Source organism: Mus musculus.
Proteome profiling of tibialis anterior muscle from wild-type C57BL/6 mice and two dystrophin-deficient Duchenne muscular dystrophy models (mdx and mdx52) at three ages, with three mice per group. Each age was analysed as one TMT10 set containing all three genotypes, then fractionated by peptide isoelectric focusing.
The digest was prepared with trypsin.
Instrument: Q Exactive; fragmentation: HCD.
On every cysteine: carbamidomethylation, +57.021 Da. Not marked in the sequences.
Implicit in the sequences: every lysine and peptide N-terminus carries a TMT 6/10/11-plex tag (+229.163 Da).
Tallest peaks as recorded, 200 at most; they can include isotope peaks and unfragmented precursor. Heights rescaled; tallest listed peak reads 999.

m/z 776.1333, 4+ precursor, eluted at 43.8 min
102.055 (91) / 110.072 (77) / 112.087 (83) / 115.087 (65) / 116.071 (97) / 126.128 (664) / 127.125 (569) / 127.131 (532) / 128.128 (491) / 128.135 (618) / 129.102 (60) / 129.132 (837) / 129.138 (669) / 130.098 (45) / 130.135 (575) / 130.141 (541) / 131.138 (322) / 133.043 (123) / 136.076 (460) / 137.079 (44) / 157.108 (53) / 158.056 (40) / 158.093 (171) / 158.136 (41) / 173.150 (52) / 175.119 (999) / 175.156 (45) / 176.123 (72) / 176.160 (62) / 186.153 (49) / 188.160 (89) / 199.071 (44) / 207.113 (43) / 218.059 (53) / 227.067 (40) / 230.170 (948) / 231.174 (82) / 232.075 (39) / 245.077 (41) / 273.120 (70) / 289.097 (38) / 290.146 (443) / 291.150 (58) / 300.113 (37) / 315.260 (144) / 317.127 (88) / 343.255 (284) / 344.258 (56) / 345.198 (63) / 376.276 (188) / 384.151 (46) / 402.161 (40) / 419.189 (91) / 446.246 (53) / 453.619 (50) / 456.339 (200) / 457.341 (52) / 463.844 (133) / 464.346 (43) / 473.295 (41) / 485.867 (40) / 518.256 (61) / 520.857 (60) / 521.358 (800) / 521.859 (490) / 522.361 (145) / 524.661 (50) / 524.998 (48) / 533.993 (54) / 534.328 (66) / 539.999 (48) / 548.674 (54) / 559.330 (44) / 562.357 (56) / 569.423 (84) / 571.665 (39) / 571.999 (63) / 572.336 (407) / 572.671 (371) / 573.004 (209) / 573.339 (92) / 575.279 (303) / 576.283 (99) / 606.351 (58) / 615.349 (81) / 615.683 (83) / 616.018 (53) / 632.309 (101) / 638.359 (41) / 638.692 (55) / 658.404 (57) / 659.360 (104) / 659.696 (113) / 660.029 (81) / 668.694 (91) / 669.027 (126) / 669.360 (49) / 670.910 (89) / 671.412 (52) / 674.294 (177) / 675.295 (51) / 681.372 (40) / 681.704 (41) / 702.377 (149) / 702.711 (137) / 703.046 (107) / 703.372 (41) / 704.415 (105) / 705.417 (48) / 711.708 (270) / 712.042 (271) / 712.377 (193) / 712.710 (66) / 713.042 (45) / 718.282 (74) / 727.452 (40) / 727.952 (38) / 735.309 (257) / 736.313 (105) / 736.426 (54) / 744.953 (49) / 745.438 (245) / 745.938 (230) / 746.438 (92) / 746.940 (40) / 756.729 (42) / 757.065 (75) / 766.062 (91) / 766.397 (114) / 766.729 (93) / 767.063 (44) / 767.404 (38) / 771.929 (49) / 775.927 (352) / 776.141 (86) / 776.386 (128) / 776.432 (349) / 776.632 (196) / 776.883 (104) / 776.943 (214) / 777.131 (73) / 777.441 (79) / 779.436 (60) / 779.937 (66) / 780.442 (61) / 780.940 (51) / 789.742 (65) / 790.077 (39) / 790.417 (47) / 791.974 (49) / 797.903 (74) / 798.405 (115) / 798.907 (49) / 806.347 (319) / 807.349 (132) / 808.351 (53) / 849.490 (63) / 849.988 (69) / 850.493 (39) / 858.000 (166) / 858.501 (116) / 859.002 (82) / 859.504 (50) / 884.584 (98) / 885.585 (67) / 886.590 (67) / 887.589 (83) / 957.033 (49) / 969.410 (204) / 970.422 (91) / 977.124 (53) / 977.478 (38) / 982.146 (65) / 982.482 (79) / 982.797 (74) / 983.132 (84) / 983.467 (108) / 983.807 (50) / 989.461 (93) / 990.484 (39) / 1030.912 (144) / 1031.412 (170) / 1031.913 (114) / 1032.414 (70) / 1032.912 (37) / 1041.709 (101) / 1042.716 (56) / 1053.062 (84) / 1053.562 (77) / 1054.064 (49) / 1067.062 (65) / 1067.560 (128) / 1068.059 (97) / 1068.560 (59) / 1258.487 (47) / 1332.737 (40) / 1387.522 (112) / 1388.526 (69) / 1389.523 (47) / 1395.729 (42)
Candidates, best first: {"LIIKDCRLEDECEYACGVEDR": 0.99}
Modifications: only the fixed ones; Elemental formula: C124[13C]8H215N33[15N]2O44S3; Explained intensity: 71%; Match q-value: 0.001; Protein: Titin (Ttn, A2ASS6); Species: Mus musculus; Stretches of unproven order: C6-E9
Assignments:
m/z 102.055: imm(E)
m/z 112.087: imm(R-17)
m/z 126.128: reporter ion
m/z 127.125: reporter ion
m/z 127.131: reporter ion
m/z 128.128: reporter ion
m/z 128.135: reporter ion
m/z 129.132: reporter ion
m/z 129.138: reporter ion
m/z 130.135: reporter ion
m/z 130.141: reporter ion
m/z 131.138: reporter ion
m/z 133.043: imm(C(cam))
m/z 136.076: imm(Y)
m/z 137.079: imm(Y) iso1
m/z 157.108: y1-18
m/z 158.093: y1-17
m/z 175.119: y1
m/z 176.123: y1 iso1
m/z 218.059: internal-CG
m/z 227.067: internal-ED-18
m/z 230.170: intact tag
m/z 231.174: intact tag iso1
m/z 232.075: internal-AC
m/z 245.077: internal-ED
m/z 273.120: y2-17
m/z 289.097: internal-ACG
m/z 290.146: y2
m/z 291.150: y2 iso1
m/z 315.260: a1
m/z 317.127: internal-CGV
m/z 343.255: b1
m/z 344.258: b1 iso1
m/z 402.161: y3-17
m/z 419.189: y3
m/z 456.339: b2
m/z 457.341: b2 iso1
m/z 463.844: b4^2+
m/z 464.346: b4^2+ iso1
m/z 473.295: internal-KD
m/z 518.256: y4
m/z 521.358: b5^2+
m/z 521.859: b5^2+ iso1
m/z 522.361: b5^2+ iso2
m/z 533.993: b9^3+
m/z 534.328: b9^3+ iso1
m/z 569.423: b3
m/z 572.336: b10^3+
m/z 572.671: b10^3+ iso1
m/z 573.004: b10^3+ iso2
m/z 573.339: b10^3+ iso3
m/z 575.279: y5
m/z 576.283: y5 iso1
m/z 615.349: b11^3+
m/z 615.683: b11^3+ iso1
m/z 616.018: b11^3+ iso2
m/z 668.694: b12^3+
m/z 669.027: b12^3+ iso1
m/z 669.360: b12^3+ iso2
m/z 670.910: b7-17^2+
m/z 671.412: b7-17^2+ iso1
m/z 711.708: b13^3+
m/z 712.042: b13^3+ iso1
m/z 712.377: b13^3+ iso2
m/z 712.710: b13^3+ iso3
m/z 718.282: y6-17
m/z 727.452: b8-17^2+
m/z 727.952: b8-17^2+ iso1
m/z 735.309: y6
m/z 736.313: y6 iso1
m/z 766.062: b14^3+
m/z 766.397: b14^3+ iso1
m/z 766.729: b14^3+ iso2
m/z 767.063: b14^3+ iso3
m/z 789.742: b15^3+
m/z 790.077: b15^3+ iso1
m/z 790.417: b15^3+ iso2
m/z 791.974: b9-17^2+
m/z 806.347: y7
m/z 807.349: y7 iso1
m/z 808.351: y7 iso2
m/z 849.490: b10-17^2+
m/z 849.988: b10-17^2+ iso1
m/z 850.493: b10-17^2+ iso2
m/z 858.000: b10^2+
m/z 858.501: b10^2+ iso1
m/z 859.002: b10^2+ iso2
m/z 859.504: b10^2+ iso3
m/z 969.410: y8
m/z 1030.912: y16^2+
m/z 1031.412: y16^2+ iso1
m/z 1031.913: y16^2+ iso2
m/z 1032.414: y16^2+ iso3
m/z 1041.709: b5
m/z 1042.716: b5 iso1
m/z 1067.062: b13^2+
m/z 1067.560: b13^2+ iso1
m/z 1068.059: b13^2+ iso2
m/z 1068.560: b13^2+ iso3
m/z 1258.487: y10
m/z 1387.522: y11
m/z 1388.526: y11 iso1
m/z 1389.523: y11 iso2